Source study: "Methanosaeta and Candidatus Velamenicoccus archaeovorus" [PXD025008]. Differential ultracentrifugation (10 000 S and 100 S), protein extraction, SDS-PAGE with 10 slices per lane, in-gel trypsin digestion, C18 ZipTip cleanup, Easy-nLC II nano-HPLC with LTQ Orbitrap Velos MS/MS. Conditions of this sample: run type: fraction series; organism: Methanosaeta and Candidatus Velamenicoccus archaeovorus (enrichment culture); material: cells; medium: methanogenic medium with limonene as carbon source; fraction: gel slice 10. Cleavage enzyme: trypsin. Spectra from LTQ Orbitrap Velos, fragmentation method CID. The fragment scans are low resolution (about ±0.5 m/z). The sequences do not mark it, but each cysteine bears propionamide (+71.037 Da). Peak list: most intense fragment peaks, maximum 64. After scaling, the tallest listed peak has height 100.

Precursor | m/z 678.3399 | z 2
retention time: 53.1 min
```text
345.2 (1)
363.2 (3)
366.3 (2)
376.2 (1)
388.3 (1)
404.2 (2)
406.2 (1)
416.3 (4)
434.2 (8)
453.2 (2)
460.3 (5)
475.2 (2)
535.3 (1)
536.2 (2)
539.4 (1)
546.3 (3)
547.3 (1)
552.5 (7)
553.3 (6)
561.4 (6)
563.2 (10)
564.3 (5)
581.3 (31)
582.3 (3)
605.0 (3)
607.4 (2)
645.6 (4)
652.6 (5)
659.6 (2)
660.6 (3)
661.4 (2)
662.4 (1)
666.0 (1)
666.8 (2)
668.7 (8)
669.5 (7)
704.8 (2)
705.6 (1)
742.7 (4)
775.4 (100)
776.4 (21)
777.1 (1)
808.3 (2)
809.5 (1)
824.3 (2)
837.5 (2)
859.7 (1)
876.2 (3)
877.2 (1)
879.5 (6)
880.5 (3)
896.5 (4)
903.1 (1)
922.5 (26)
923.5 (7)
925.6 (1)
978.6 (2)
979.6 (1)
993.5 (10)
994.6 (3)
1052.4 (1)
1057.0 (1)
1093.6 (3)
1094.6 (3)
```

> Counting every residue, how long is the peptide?
Number of residues: 12.

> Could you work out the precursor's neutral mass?
Taking the proton mass 1.00728 off the m/z and then multiplying by 2 gives 1354.665 Da.

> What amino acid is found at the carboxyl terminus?
Residue: arginine (R).

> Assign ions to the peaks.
[(363.2, "b3"), (416.3, "b4-H2O"), (434.2, "b4"), (460.3, "y4"), (561.4, "y10^2"), (563.2, "b5-H2O"), (581.3, "b5"), (582.3, "b5 iso1"), (605.0, "y11^2"), (607.4, "y5"), (775.4, "y7"), (776.4, "y7 iso1"), (879.5, "b8-NH3"), (880.5, "b8-NH3 iso1"), (896.5, "b8"), (922.5, "y8"), (923.5, "y8 iso1"), (993.5, "y9"), (994.6, "y9 iso1")]

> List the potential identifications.
FSQAFPAFGVER [0.99]

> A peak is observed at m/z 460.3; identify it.
The peak at m/z 460.3 is y4: the last 4 residues (GVER), charge 1+.